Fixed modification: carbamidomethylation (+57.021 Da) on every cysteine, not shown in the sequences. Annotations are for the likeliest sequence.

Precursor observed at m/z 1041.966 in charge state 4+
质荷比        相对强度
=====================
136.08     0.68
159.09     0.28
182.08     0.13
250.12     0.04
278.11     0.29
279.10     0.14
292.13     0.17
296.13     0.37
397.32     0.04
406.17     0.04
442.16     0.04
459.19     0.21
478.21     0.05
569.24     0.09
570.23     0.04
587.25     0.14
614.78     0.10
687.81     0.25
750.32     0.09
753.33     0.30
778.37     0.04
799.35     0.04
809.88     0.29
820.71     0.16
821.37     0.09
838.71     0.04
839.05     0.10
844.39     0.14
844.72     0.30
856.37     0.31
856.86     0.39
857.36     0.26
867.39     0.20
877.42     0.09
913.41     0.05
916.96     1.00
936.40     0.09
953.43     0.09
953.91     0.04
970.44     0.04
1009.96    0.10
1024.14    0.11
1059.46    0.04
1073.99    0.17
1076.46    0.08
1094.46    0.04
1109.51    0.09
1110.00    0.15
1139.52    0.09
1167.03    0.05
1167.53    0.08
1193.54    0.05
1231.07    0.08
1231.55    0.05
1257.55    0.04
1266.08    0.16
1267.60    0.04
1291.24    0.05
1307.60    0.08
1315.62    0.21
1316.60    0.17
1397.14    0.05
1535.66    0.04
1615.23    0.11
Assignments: y1 = 182.08, y2 = 296.13, y3 = 459.19, y4 = 587.25, y5 = 750.32, y6 = 936.40, y8 = 1094.46, b13 2+ = 687.81, b14 2+ = 753.33, b15 2+ = 809.88, b16 2+ = 867.39, b18 2+ = 953.43, b19 2+ = 1009.96, b20 2+ = 1073.99, b21 2+ = 1109.51, b23 3+ = 820.71, b24 2+ = 1266.08, b24 3+ = 844.39, b25 2+ = 1315.62, b25 3+ = 877.42, b26 2+ = 1397.14, b28 3+ = 1024.14, y2-H2O = 278.11, y2-NH3 = 279.10, y3-NH3 = 442.16, y4-H2O = 569.24, y4-NH3 = 570.23, y8-H2O = 1076.46, b12-H2O 2+ = 614.78, b24-NH3 2+ = 1257.55, int YQ = 292.13, int QYN = 406.17, int WYQ = 478.21, Imm-Y = 136.08, Imm-W = 159.09, b24 3+ 13C = 844.72
Candidate: KAHTEDTTSSSTQMIDGDLQANQAVYNYSAWYQYNY selected as M+1
Certainty: fairly confident, 90%
Mods: none
Monoisotopic mass: 4162.8127 Da
Explained intensity: 62%
Protein match: Pre-mRNA-processing factor 39 (PRPF39, Q86UA1)
Protein positions: 619-654
Protein's organism: Homo sapiens
Measured neutral mass: 4163.835 Da (M+1 peak)
Residues the ladder does not order: K1-Q13, G17-D18, N22-Q23, N27-Y28, S29-A30

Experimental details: Taxon: Homo sapiens. Dissociation method: HCD.